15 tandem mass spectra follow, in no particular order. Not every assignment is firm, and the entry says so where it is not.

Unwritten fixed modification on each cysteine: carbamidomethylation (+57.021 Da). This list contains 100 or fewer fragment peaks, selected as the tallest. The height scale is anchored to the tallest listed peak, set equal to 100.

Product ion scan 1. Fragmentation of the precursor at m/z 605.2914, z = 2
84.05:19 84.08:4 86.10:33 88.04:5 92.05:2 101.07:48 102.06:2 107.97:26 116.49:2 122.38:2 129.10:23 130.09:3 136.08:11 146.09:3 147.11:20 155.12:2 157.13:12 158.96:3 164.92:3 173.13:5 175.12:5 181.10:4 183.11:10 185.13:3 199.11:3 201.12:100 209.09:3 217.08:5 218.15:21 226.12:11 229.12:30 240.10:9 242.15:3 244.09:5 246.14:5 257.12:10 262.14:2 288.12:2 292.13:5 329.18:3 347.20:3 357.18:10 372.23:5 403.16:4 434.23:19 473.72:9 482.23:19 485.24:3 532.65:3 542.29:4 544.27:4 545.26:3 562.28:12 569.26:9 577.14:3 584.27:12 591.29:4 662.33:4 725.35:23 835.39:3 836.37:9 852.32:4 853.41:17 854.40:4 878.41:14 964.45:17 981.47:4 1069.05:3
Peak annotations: y1 +K at 147.11; y2 +A at 218.15; y4 +SQ[Deamidated] at 434.23; y5 +Q at 562.28; y6 +Y at 725.35; y7 +Q at 853.41; y8 +Q at 981.47; b2 +DL at 229.12; b3 +Q at 357.18; b4 +Q at 485.24; y1-H2O at 129.10; y1-NH3 at 130.09; y5-NH3 at 545.26; y7-H2O at 835.39; y7-NH3 at 836.37; y8-NH3 at 964.45; y8-H2O^2 at 482.23; a1 at 88.04; a2 at 201.12; a3 at 329.18; int SQ[Deamidated] at 217.08; int LQ at 242.15; int QQ at 257.12; int SQ[Deamidated]A at 288.12; int QY at 292.13; imm Q-NH3 at 84.05; imm K-NH3 at 84.08; imm L/I at 86.10; imm Q at 101.07; imm Y at 136.08
Proposed sequence: DLQQYQSQ[Deamidated]AK
Probability correct: 0.99
Close rivals: n/a
Molecular formula: C51H80N14O20
Bonds covered: 7 of 9
Precursor neutral mass: 1208.568 Da

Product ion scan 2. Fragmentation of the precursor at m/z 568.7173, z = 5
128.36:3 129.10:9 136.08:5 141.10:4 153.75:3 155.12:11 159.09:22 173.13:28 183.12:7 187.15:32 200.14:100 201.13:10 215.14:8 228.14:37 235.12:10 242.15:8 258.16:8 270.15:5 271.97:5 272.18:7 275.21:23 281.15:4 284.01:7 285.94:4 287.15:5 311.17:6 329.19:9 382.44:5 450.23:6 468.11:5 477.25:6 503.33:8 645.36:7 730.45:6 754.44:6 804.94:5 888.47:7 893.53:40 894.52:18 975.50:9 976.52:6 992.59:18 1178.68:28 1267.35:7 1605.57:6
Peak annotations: y2 +KK at 275.21; y4 +LD at 503.33; y6 +NI at 730.45; y7 +Y at 893.53; y8 +V at 992.59; y9 +W at 1178.68; b2 +NI at 228.14; b3 +T at 329.19; y1-H2O at 129.10; y10-NH3^2 at 645.36; b3-H2O at 311.17; a2 at 200.14; int SL-CO at 173.13; int SL-H2O at 183.12; int IT-CO at 187.15; int SL at 201.13; int IT at 215.14; int PH at 235.12; int IQ at 242.15; int PHLE at 477.25; imm Y at 136.08; imm W at 159.09
Proposed sequence: NITLPHLESQSLSIQWVYNILDKK
Probability correct: 0.90
Close rivals: n/a
Molecular formula: C130H207N33O38
Bonds covered: 8 of 23
Precursor neutral mass: 2838.550 Da

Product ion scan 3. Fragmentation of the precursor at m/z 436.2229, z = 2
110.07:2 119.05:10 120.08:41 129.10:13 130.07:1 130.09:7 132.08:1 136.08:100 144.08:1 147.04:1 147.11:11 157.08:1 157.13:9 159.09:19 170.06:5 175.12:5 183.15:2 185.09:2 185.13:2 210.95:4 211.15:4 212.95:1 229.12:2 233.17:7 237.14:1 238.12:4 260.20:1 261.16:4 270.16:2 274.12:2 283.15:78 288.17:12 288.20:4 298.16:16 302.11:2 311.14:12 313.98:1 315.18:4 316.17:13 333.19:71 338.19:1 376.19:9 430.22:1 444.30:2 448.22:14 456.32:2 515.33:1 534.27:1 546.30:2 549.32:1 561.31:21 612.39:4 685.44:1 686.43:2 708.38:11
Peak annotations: y1 +K at 147.11; y2 +W at 333.19; y3 +D at 448.22; y4 +I at 561.31; y5 +F at 708.38; b2 +YF at 311.14; y1-H2O at 129.10; y1-NH3 at 130.09; y2-H2O at 315.18; y2-NH3 at 316.17; y3-H2O at 430.22; a2 at 283.15; int ID at 229.12; int FI-CO at 233.17; int FI at 261.16; int DW-CO at 274.12; int DW at 302.11; int FID at 376.19; imm F at 120.08; imm Y at 136.08; imm W at 159.09
Proposed sequence: YFIDWK
Probability correct: 0.99
Close rivals: n/a
Molecular formula: C45H58N8O10
Bonds covered: 5 of 5
Precursor neutral mass: 870.431 Da

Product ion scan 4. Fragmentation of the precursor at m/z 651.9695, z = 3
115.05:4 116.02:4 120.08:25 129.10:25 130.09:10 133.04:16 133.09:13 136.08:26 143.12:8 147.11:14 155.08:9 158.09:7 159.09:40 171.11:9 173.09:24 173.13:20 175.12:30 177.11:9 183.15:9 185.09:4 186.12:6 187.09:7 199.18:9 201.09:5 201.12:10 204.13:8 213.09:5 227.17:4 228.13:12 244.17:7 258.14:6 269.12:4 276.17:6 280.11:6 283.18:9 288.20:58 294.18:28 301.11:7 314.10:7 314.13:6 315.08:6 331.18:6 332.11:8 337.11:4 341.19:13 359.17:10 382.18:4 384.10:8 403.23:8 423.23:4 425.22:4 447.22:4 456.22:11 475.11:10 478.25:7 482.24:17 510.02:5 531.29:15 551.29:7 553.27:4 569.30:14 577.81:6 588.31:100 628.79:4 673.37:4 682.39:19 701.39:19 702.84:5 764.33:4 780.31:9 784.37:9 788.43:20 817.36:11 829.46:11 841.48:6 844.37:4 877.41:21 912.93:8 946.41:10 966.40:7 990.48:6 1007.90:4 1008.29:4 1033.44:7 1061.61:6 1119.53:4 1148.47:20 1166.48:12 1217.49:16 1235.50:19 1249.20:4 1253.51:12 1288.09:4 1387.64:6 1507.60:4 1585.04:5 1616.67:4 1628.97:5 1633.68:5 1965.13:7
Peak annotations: y1 +R at 175.12; y2 +L at 288.20; y3 +D at 403.23; y4 +Q at 531.29; y5 +G at 588.31; y6 +L at 701.39; y7 +S at 788.43; y9 +SD at 990.48; y10 +E at 1119.53; y12^2 +RE at 702.84; y13^2 +Y at 784.37; y14^2 +W at 877.41; y15^2 +A at 912.93; b2 +EA at 201.09; b9 at 1166.48; b10 +S at 1253.51; y1-NH3 at 158.09; y12-NH3 at 1387.64; b6-H2O at 817.36; b7-H2O at 946.41; b8-H2O at 1033.44; b9-H2O at 1148.47; b10-H2O at 1235.50; a2 at 173.09; a3 at 359.17; int LG-CO at 143.12; int LG at 171.11; int SL-CO at 173.13; int SL at 201.12; int SLG at 258.14; int GQD at 301.11; int ESD-H2O at 314.10; int ESD at 332.11; imm Y at 136.08; imm W at 159.09
Proposed sequence: EAWYREESDSLGQDLR
Probability correct: 0.99
Close rivals: n/a
Molecular formula: C83H124N24O31
Bonds covered: 13 of 15
Precursor neutral mass: 1952.887 Da

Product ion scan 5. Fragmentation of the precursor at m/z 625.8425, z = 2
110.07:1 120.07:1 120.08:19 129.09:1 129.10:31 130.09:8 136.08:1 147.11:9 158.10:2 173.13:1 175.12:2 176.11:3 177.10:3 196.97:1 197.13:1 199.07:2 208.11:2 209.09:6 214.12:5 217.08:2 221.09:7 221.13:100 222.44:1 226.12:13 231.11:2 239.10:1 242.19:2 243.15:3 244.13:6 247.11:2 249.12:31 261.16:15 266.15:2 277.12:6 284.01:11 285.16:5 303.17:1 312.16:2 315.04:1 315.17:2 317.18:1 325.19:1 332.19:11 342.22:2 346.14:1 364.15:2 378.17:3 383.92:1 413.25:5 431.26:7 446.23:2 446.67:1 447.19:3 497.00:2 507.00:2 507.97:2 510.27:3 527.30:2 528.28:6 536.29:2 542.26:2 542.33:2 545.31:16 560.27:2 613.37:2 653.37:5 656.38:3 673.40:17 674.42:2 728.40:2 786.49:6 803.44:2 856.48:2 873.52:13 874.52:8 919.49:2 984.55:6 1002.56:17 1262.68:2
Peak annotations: y1 +K at 147.11; y2 +N at 261.16; y3 +A at 332.19; y4 +V at 431.26; y5 +N at 545.31; y6 +K at 673.40; y7 +L at 786.49; y8 +S at 873.52; y9 +E at 1002.56; b2 +TF at 249.12; b3 +E at 378.17; b8 at 919.49; y1-H2O at 129.10; y1-NH3 at 130.09; y2-H2O at 243.15; y2-NH3 at 244.13; y3-NH3 at 315.17; y4-H2O at 413.25; y5-NH3 at 528.28; y6-NH3 at 656.38; y9-H2O at 984.55; b2-H2O at 231.11; b4-H2O at 447.19; b5-H2O at 560.27; a2 at 221.13; int ES-H2O at 199.07; int NV at 214.12; int ES at 217.08; int LK at 242.19; int FE at 277.12; int NVA at 285.16; int KNV at 342.22; int FES-H2O at 346.14; int FES at 364.15; imm F at 120.08
Proposed sequence: TFESLKNVANK
Probability correct: 0.99
Close rivals: n/a
Molecular formula: C55H91N15O18
Bonds covered: 9 of 10
Precursor neutral mass: 1249.670 Da

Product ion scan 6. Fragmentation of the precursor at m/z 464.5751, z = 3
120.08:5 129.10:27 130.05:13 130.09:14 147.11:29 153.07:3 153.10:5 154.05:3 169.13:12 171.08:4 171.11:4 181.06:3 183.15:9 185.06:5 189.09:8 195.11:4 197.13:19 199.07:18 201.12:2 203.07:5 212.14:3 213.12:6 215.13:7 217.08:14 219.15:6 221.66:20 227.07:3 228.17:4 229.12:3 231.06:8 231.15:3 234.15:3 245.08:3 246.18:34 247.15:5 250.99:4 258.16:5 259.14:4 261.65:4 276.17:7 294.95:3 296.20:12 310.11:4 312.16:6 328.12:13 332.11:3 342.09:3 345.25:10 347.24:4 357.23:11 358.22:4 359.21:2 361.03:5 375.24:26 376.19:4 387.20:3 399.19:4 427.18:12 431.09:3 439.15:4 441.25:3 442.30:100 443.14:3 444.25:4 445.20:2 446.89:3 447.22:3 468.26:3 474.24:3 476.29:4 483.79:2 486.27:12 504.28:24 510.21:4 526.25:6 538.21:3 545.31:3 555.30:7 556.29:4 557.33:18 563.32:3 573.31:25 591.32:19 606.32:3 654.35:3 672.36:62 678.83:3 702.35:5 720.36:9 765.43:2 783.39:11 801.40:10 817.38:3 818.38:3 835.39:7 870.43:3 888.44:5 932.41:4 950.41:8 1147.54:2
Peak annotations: y1 +K at 147.11; y2 +V at 246.18; y3 +V at 345.25; y4 +P at 442.30; y4^2 at 221.66; y5 +D at 557.33; y6 +D at 672.36; y7 +E at 801.40; y8 +S at 888.44; b2 +KF at 276.17; b3 +V at 375.24; b4 +E at 504.28; b5 +S at 591.32; b6 +E at 720.36; b7 +D at 835.39; b8 +D at 950.41; y1-H2O at 129.10; y1-NH3 at 130.09; y2-H2O at 228.17; y6-H2O at 654.35; y7-H2O at 783.39; y8-H2O at 870.43; b2-H2O at 258.16; b2-NH3 at 259.14; b3-H2O at 357.23; b4-H2O at 486.27; b5-H2O at 573.31; b6-H2O at 702.35; b8-H2O at 932.41; a3 at 347.24; a4 at 476.29; a5 at 563.32; int PV-CO at 169.13; int ES-CO at 189.09; int PV at 197.13; int ES-H2O at 199.07; int VE-CO at 201.12; int DD-CO at 203.07; int ES at 217.08; int FV-CO at 219.15; int ED-H2O at 227.07; int VE at 229.12; int DD at 231.06; int ED at 245.08; int FV at 247.15; int PVV at 296.20; int DPV at 312.16; int DDP at 328.12; int SED at 332.11; int FVE at 376.19; int DDPV at 427.18; imm F at 120.08
Proposed sequence: KFVESEDDPVVK
Probability correct: 0.99
Close rivals: n/a
Molecular formula: C62H98N14O22
Bonds covered: 10 of 11
Precursor neutral mass: 1390.703 Da

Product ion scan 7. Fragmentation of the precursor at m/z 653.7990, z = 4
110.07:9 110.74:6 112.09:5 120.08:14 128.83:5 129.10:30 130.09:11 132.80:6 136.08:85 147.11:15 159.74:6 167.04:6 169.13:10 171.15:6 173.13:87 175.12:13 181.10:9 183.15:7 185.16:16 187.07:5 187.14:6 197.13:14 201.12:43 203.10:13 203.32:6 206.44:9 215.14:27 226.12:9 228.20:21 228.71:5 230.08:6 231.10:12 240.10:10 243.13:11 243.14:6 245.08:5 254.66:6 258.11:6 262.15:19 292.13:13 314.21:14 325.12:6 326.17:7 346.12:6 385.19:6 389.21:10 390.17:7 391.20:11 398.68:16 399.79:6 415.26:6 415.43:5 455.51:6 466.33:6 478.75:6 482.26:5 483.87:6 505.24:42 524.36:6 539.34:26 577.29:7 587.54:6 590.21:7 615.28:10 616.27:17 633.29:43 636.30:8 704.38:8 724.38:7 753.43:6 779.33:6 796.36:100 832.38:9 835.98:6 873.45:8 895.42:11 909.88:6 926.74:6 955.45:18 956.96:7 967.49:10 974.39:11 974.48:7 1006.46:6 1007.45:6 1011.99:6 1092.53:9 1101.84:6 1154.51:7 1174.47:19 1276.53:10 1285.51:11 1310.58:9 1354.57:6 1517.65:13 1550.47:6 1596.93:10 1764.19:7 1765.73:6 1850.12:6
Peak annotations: y1 +R at 175.12; y2 +S at 262.15; y3 +E at 391.20; y4 +N at 505.24; y5 +Q at 633.29; y6 +Y at 796.36; y6^2 at 398.68; y7 +V at 895.42; b2 +SL at 201.12; b3 +L at 314.21; b4 +T at 415.26; y5-H2O at 615.28; y5-NH3 at 616.27; y6-NH3 at 779.33; y6-NH3^2 at 390.17; y8-H2O at 1006.46; a2 at 173.13; int AD at 187.07; int LT-CO at 187.14; int LT-H2O at 197.13; int TE-CO at 203.10; int LT at 215.14; int TE at 231.10; int DE at 245.08; int ADA at 258.11; int YQ at 292.13; int TDE at 346.12; imm H at 110.07; imm R-NH3 at 112.09; imm F at 120.08; imm Y at 136.08
Proposed sequence: SLLTEADAGHTEFTDEVYQNESR
Probability correct: 0.90
Close rivals: n/a
Molecular formula: C110H166N30O44
Bonds covered: 10 of 22
Precursor neutral mass: 2611.167 Da

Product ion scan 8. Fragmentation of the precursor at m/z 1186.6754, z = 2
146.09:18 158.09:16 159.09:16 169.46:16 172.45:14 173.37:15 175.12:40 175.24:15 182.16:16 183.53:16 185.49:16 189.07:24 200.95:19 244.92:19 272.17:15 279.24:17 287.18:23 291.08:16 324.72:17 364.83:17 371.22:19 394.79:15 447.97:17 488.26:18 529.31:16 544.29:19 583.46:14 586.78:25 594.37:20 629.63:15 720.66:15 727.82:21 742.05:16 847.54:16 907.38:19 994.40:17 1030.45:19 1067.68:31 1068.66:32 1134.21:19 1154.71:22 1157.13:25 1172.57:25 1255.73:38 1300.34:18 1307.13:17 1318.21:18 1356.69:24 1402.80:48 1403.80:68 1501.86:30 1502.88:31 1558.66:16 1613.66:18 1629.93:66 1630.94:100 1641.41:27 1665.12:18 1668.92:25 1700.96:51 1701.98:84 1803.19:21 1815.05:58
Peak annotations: y1 +R at 175.12; y13 at 1255.73; y14 +F at 1402.80; y15 +V at 1501.86; y17 +GA at 1629.93; y18 +A at 1700.96; b2 +GM at 189.07; y1-NH3 at 158.09; y14 iso1 at 1403.80; y15 iso1 at 1502.88; y17 iso1 at 1630.94; y18 iso1 at 1701.98
Proposed sequence: GMLTGVIAGAVFTSPAVGSILAAIR
Probability correct: 0.90
Close rivals: n/a
Molecular formula: C107H182N28O30S
Bonds covered: 7 of 24
Precursor neutral mass: 2371.336 Da

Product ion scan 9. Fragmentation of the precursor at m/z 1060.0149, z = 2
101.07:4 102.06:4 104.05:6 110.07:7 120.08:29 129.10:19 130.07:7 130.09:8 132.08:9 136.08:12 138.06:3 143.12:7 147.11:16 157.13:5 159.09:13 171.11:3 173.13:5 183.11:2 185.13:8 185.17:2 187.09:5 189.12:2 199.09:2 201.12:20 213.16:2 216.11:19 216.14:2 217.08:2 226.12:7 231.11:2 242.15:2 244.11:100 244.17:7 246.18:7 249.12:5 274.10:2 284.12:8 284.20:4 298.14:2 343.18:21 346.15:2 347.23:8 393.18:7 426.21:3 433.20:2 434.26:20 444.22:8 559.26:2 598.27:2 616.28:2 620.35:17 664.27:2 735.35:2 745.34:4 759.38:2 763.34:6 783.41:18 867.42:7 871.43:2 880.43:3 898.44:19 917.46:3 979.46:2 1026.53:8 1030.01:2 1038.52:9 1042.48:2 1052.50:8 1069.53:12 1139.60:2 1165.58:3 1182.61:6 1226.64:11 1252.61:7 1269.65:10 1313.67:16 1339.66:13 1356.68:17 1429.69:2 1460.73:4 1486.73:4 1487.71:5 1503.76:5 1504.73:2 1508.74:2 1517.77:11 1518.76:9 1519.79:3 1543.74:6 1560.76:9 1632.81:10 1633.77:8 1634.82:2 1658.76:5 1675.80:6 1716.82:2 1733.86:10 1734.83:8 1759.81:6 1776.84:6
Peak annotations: y1 +K at 147.11; y2 +V at 246.18; y3 +T at 347.23; y4 +S at 434.26; y5 +W at 620.35; y6 +Y at 783.41; y7 +D at 898.44; y8 +K[Carbamyl] at 1069.53; y9 +L at 1182.61; y10 +S at 1269.65; y11 +S at 1356.68; y12 +F at 1503.76; y13 +G at 1560.76; y14 +D at 1675.80; y15 +T at 1776.84; b2 +GW at 244.11; b3 +V at 343.18; b4 +T at 444.22; b5 +D at 559.26; b6 +G at 616.28; b7 +F at 763.34; y1-H2O at 129.10; y1-NH3 at 130.09; y7-H2O at 880.43; y8-NH3 at 1052.50; y9-NH3 at 1165.58; y10-NH3 at 1252.61; y11-NH3 at 1339.66; y12-NH3 at 1486.73; y13-NH3 at 1543.74; y14-NH3 at 1658.76; y15-NH3 at 1759.81; b4-H2O at 426.21; b6-H2O at 598.27; b7-H2O at 745.34; a2 at 216.11; a7 at 735.35; int VT-CO at 173.13; int VT-H2O at 183.11; int VT at 201.12; int TD at 217.08; int TDG at 274.10; imm F at 120.08; imm Y at 136.08; imm W at 159.09
Proposed sequence: GWVTDGFSSLK[Carbamyl]DYWSTVK
Probability correct: 0.99
Close rivals: n/a
Molecular formula: C98H139N23O30
Bonds covered: 16 of 17
Precursor neutral mass: 2118.015 Da

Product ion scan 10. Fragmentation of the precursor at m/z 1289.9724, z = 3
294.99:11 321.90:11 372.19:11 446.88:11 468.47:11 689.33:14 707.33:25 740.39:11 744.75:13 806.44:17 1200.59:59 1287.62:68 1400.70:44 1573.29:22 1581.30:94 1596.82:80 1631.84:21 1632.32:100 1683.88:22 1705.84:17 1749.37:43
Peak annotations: y8 at 806.44; y12 at 1200.59; y13 +S at 1287.62; y14 +L at 1400.70; y16 +PV at 1596.82; y31^2 at 1581.30; b4 at 372.19; b7 +SFT at 707.33; b7-H2O at 689.33
Proposed sequence: GSVQSFTPSPVEYHSPGLISNSPVLSGSYSSGISSLSR
Probability correct: 0.60
Close rivals: n/a
Precursor neutral mass: 3866.895 Da

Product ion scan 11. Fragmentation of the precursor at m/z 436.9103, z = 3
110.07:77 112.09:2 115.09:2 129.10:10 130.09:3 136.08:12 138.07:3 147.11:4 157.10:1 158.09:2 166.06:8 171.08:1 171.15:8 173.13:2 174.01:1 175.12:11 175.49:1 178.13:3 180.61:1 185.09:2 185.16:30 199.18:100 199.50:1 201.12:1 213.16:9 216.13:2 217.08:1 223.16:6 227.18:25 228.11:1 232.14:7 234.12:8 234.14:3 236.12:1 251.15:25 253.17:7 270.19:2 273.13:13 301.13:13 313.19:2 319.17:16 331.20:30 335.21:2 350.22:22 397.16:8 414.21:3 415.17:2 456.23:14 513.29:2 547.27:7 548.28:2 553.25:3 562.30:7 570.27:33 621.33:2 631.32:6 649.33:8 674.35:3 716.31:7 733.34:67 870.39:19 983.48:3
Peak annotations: y1 +R at 175.12; y2 +G at 232.14; y3 +S at 319.17; y4 +H at 456.23; y5 +N at 570.27; y6 +Y at 733.34; y7 +H at 870.39; y8 +L at 983.48; b2 +LI at 227.18; y1-NH3 at 158.09; y5-NH3 at 553.25; y6-NH3 at 716.31; a2 at 199.18; int IV-CO at 185.16; int IV at 213.16; int LH-CO at 223.16; int LH at 251.15; int HY-CO at 273.13; int HY at 301.13; int VLH at 350.22; int LHY at 414.21; int HYN at 415.17; imm H at 110.07; imm R-NH3 at 112.09; imm Y at 136.08
Proposed sequence: LIVLHYNHSGR
Probability correct: 0.99
Close rivals: n/a
Molecular formula: C59H93N19O15
Bonds covered: 9 of 10
Precursor neutral mass: 1307.709 Da

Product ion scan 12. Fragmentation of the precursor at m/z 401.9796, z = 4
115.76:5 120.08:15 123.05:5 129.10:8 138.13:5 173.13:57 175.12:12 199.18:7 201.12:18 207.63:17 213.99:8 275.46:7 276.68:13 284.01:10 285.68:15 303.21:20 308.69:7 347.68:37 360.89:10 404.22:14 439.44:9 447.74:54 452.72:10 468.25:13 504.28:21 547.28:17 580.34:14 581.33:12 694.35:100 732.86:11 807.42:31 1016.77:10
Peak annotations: y1 +R at 175.12; y2 +K at 303.21; y4 +DE at 547.28; y5 +F at 694.35; y5^2 at 347.68; y6 +L at 807.42; y6^2 at 404.22; y7^2 +S at 447.74; y8^2 +L at 504.28; y3-H2O^2 at 207.63; b2-H2O^2 at 120.08; b4-NH3 at 468.25; b5-H2O at 580.34; b5-NH3 at 581.33; int LS-CO at 173.13; int LS at 201.12
Proposed sequence: QKEVLLSLFDEKR
Probability correct: 0.99
Close rivals: n/a
Molecular formula: C72H121N19O22
Bonds covered: 7 of 12
Precursor neutral mass: 1603.889 Da

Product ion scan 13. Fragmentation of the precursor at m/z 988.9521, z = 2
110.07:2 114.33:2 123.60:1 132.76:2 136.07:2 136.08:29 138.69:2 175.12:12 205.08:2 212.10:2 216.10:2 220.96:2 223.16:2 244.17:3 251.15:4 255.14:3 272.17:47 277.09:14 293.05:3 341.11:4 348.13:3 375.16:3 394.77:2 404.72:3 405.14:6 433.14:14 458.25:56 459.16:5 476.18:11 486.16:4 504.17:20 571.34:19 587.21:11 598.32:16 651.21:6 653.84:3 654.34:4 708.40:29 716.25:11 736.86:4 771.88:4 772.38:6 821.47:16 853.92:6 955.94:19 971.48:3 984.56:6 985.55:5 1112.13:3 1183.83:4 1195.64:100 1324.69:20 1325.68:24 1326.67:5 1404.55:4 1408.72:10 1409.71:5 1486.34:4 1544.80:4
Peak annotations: y1 +R at 175.12; y2 +P at 272.17; y3 +W at 458.25; y4 +I at 571.34; y5 +H at 708.40; y9 at 1195.64; y9^2 at 598.32; y10 +E at 1324.69; y2-NH3 at 255.14; y10-H2O^2 at 653.84; y10-NH3^2 at 654.34; b4-H2O at 433.14; b5-H2O at 504.17; int PN at 212.10; int LH-CO at 223.16; int LH at 251.15; imm H at 110.07; imm Y at 136.08
Proposed sequence: N[Deamidated]GDYAMEPNYLHIWPR
Probability correct: 0.98
Close rivals: n/a
Molecular formula: C90H125N23O26S
Bonds covered: 7 of 15
Precursor neutral mass: 1975.890 Da

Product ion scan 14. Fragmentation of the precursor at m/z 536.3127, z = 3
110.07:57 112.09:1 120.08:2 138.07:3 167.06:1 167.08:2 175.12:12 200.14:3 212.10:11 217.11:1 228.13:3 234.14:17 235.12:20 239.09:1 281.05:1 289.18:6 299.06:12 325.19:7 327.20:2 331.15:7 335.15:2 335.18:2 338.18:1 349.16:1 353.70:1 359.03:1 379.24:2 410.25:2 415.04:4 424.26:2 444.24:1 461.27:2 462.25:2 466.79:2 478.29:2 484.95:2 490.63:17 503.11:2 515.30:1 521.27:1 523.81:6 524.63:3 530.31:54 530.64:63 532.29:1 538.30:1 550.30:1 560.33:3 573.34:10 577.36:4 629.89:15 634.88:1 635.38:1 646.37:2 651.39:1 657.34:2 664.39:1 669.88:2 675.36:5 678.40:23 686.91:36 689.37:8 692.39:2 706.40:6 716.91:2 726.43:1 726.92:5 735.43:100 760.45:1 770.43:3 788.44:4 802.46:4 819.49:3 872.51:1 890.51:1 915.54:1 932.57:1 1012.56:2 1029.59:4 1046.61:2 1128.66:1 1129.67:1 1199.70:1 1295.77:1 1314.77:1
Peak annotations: y1 +R at 175.12; y3 +FR at 478.29; y4 +V at 577.36; y4^2 at 289.18; y5 +E at 706.40; y5^2 at 353.70; y6 +I at 819.49; y6^2 at 410.25; y7 +L at 932.57; y7^2 at 466.79; y8 +N at 1046.61; y8^2 at 523.81; y9^2 +V at 573.34; y10^2 +L at 629.89; y11^2 +N at 686.91; y12^2 +P at 735.43; y12^3 at 490.63; b2 +HP at 235.12; b3 +N at 349.16; b4 +L at 462.25; b6 +VN at 675.36; b6^2 at 338.18; b7 +L at 788.44; b12^2 at 716.91; y3-NH3 at 461.27; y4-NH3 at 560.33; y5-NH3 at 689.37; y6-NH3 at 802.46; y7-NH3 at 915.54; y8-NH3 at 1029.59; y8-NH3^2 at 515.30; y9-NH3 at 1128.66; y11-NH3^2 at 678.40; y12-H2O^2 at 726.43; y12-NH3^2 at 726.92; b2-H2O at 217.11; b3-H2O at 331.15; b4-H2O at 444.24; b6-H2O at 657.34; b7-H2O at 770.43; b9-H2O at 1012.56; parent-H2O^3 at 530.31; int NL-CO at 200.14; int PN at 212.10; int NL at 228.13; int PNL at 325.19; int NLV at 327.20; int EVFR at 532.29; int PNLVN at 538.30; int PNLVNL at 651.39; imm H at 110.07; imm R-NH3 at 112.09; imm F at 120.08; parent-H2O^3 iso1 at 530.64; y9-NH3 iso1 at 1129.67
Proposed sequence: HPNLVNLIEVFRR
Probability correct: 0.50
Close rivals: HPNLVNLLEVFRR (confidence 0.50)
Mass alone cannot separate the I and L versions.
Precursor neutral mass: 1605.916 Da

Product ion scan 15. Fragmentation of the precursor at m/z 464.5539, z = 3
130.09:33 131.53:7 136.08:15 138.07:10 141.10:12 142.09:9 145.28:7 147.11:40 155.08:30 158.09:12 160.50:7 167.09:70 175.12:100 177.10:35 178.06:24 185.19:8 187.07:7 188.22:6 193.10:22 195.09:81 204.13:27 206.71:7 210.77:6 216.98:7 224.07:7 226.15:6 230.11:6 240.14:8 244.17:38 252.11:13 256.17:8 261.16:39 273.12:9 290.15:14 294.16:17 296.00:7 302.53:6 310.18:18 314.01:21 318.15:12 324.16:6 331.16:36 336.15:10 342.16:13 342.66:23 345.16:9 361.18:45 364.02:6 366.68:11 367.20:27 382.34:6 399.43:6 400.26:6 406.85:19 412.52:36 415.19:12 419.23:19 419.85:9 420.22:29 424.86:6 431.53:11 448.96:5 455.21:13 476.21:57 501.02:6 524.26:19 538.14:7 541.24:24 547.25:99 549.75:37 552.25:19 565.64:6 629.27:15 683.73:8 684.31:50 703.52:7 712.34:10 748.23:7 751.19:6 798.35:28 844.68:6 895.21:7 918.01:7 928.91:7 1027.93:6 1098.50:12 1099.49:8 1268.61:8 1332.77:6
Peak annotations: y1 +R at 175.12; y3 +AD at 361.18; y4 +D at 476.21; y5 +A at 547.25; y6 +H at 684.31; y6^2 at 342.66; y7 +N at 798.35; y10^2 +GDK at 549.75; y11^3 +H at 412.52; y12^3 +G at 431.53; b3 +VGH at 294.16; y1-NH3 at 158.09; y2-NH3 at 273.12; y8-NH3^2 at 455.21; y10-NH3^2 at 541.24; int GHG at 252.11
Proposed sequence: VGHGDKNHADADR
Probability correct: 0.99
Close rivals: n/a
Molecular formula: C55H86N22O21
Bonds covered: 9 of 12
Precursor neutral mass: 1390.640 Da

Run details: Source species: Homo sapiens. The sample was digested using trypsin. The spectra were recorded with HCD fragmentation.